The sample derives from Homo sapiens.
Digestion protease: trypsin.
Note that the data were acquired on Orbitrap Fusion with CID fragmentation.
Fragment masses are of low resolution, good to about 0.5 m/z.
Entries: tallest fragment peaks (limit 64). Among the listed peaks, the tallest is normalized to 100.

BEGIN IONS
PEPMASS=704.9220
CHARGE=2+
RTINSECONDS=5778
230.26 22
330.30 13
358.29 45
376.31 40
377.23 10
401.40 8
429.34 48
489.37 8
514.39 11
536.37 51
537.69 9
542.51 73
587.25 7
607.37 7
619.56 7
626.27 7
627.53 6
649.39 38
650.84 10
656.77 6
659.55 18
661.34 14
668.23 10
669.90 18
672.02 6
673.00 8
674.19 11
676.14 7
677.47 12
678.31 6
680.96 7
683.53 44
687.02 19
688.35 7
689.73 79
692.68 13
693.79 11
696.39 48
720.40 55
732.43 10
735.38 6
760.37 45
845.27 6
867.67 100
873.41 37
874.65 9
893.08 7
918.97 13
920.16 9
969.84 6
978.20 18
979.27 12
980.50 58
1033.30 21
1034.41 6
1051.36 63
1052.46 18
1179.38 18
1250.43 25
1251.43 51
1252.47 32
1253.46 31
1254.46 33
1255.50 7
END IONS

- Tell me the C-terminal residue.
  Lysine (K)

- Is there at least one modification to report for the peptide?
  Yes, it has a TMT 6/10/11-plex tag on the N-terminus, carbamidomethylation on C7 and a TMT 6/10/11-plex tag on K8.

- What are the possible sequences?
  - [TMT6plex]-QALFALC[Carbamidomethyl]K[TMT6plex], 99%

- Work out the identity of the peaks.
  y1 (376.31); y2 (536.37); y3 (649.39); y4 (720.40); y5 (867.67); y6 (980.50); y7 (1051.36); b1 (358.29); b2 (429.34); b3 (542.51); b5 (760.37); b6 (873.41); a1 (330.30); a2 (401.40); a3 (514.39); a4 (661.34); a5 (732.43); y1 iso1 (377.23); y7 iso1 (1052.46)